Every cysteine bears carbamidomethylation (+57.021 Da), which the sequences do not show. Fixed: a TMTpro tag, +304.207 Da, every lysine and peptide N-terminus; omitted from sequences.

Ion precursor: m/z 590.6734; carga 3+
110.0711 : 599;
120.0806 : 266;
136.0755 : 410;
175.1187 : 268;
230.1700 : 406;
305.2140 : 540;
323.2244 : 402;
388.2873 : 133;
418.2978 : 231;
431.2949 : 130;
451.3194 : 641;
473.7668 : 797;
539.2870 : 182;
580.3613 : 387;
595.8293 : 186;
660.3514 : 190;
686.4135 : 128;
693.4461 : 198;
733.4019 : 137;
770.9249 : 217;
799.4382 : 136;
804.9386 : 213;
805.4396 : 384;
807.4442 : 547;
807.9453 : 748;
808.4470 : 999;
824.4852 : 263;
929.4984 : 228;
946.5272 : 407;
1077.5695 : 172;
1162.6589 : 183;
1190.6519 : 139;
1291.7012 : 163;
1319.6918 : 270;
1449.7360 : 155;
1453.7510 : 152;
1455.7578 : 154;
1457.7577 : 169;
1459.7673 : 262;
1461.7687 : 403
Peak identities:
* 305.2140 = tag ion
* 451.3194 = y1
* 473.7668 = b5²⁺
* 539.2870 = b6²⁺
* 580.3613 = y2
* 595.8293 = b7²⁺
* 660.3514 = b8²⁺
* 686.4135 = b3-NH3
* 693.4461 = y3
* 824.4852 = y4
* 929.4984 = b5-NH3
* 946.5272 = b5
* 1077.5695 = b6
* 1162.6589 = a7
* 1190.6519 = b7
* 1291.7012 = a8
* 1319.6918 = b8
Shortlist:
1. RIEQDMLEK: 98%
Modifications: only the fixed ones
Elemental formula: C64[13C]14H134N16[15N]4O23S
Precursor mass error: -1.1 ppm
Share of listed intensity explained: 40%
Bond coverage: 4 of 8
Protein match: Nexilin (NEXN, Q0ZGT2)
Organism: Homo sapiens
Measured neutral mass: 1768.998 Da

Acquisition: The sample is from Homo sapiens. The protease here was trypsin. Acquisition details: instrument Orbitrap Exploris 480, fragmentation HCD.